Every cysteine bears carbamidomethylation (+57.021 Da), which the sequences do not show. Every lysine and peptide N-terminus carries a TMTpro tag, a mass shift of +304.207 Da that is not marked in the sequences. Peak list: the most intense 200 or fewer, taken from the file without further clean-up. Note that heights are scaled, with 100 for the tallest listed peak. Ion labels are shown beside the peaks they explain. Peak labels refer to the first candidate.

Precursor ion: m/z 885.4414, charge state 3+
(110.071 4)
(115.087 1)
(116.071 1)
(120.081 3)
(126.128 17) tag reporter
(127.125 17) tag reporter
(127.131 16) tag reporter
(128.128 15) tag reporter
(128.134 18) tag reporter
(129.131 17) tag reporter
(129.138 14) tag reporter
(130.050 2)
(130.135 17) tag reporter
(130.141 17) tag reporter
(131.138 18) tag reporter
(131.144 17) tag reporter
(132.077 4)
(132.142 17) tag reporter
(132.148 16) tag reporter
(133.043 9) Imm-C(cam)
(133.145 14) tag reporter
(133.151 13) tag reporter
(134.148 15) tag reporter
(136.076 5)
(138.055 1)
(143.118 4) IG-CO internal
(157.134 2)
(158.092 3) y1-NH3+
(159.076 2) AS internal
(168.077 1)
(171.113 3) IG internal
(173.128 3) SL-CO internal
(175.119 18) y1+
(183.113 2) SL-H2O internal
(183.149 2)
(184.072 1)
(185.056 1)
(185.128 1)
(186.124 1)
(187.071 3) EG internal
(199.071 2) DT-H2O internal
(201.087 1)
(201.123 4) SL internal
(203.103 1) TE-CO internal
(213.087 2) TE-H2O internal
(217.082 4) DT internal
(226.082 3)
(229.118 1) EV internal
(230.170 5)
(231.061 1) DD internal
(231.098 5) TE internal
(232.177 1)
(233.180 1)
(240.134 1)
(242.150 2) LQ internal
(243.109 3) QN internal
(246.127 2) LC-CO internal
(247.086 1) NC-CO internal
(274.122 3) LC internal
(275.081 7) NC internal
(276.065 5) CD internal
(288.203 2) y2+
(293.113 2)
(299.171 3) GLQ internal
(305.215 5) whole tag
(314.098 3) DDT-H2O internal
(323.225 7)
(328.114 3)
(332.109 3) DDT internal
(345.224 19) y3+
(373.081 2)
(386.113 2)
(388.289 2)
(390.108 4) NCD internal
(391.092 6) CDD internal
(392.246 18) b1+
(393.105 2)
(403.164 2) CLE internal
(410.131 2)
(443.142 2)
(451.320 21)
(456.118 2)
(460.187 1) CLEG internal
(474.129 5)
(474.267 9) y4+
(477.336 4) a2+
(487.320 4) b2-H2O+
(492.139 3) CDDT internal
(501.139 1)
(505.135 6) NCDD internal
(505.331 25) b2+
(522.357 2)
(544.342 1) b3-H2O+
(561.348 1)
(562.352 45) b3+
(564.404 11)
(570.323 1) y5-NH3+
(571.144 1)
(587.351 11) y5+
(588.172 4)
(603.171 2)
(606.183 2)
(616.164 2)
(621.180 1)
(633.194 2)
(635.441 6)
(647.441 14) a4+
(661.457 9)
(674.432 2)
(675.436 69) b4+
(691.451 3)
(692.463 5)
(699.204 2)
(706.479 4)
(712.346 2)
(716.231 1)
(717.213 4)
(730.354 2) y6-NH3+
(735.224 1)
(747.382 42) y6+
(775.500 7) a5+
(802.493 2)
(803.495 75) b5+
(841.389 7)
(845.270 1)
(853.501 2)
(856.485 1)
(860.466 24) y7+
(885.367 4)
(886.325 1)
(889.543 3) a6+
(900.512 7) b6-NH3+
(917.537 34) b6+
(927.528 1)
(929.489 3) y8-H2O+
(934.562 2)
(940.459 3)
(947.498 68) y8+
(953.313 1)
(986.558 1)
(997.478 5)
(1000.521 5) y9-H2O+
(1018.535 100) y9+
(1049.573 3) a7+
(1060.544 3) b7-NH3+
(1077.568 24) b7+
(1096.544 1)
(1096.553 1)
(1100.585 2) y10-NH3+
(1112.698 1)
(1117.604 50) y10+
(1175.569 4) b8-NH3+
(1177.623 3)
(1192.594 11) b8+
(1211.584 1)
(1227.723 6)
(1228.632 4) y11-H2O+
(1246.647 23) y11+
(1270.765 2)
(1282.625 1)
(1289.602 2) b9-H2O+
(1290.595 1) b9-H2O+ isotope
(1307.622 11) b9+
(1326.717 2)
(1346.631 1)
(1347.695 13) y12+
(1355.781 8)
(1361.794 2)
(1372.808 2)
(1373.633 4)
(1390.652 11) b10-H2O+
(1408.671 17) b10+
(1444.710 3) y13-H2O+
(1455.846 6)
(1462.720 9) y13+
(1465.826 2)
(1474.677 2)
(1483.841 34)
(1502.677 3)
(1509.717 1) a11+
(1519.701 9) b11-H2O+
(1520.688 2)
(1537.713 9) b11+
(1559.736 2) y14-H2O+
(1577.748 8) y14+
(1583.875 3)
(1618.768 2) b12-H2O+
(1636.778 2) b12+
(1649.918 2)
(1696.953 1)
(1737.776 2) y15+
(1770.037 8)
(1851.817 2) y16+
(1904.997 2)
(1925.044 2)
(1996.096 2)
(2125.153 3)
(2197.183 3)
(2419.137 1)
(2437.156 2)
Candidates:
1) SIGLQNCDDTEVASLCLEGIR (confident)
Modified residues: only the fixed ones
Intensity explained: 79%
Cleavages seen: 20 of 20
Organism: Rattus norvegicus

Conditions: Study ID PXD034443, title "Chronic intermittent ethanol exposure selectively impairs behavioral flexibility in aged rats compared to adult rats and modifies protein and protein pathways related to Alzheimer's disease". organism=Rattus norvegicus. The proteins had been digested by trypsin. Which instrument? Q Exactive HF.